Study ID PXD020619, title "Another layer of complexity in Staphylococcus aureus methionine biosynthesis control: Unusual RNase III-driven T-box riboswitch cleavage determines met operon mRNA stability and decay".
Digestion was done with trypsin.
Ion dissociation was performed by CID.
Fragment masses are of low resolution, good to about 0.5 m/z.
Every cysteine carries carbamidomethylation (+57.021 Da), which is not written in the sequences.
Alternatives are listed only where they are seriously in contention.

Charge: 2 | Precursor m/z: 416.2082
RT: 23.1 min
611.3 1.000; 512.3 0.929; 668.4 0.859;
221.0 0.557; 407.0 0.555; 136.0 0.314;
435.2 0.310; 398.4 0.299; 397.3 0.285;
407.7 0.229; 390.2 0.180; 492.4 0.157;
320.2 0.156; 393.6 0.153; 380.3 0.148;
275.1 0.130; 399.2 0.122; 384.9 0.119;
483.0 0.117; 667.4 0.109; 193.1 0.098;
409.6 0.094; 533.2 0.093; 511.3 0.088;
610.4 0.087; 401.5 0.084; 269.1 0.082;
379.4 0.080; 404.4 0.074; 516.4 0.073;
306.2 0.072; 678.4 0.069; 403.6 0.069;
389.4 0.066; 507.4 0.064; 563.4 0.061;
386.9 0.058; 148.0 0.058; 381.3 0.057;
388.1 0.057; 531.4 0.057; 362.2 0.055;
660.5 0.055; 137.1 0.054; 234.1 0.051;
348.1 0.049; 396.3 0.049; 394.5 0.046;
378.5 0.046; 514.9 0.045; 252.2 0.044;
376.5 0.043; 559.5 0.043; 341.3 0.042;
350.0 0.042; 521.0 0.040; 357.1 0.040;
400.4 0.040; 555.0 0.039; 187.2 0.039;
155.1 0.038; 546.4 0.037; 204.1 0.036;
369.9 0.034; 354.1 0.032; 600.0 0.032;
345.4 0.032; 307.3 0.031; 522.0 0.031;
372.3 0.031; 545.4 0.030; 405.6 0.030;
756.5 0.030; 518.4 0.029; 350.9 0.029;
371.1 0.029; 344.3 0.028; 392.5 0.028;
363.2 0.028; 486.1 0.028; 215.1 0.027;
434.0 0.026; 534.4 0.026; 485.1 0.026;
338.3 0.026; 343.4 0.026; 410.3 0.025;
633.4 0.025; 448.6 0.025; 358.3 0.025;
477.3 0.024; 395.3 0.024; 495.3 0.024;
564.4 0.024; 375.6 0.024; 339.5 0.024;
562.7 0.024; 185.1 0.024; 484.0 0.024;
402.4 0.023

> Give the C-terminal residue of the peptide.
Lysine (K)

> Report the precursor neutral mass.
830.402 Da; that is (m/z − 1.00728) times 2.

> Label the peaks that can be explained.
155.1 y1, 193.1 a2, 221.0 b2, 252.2 y2-NH3, 269.1 y2, 320.2 b3, 380.3 y3-NH3, 397.3 y3, 407.0 p-H2O^2, 435.2 b4, 495.3 y4-NH3, 512.3 y4, 611.3 y5, 668.4 y6

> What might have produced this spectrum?
YGVDQNK(+8.01)
Posterior probability: 99%

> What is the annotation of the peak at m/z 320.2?
The ion b3 gives the peak at m/z 320.2; it corresponds to the first 3 residues (YGV), charge 1+.

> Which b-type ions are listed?
b2, b3 and b4.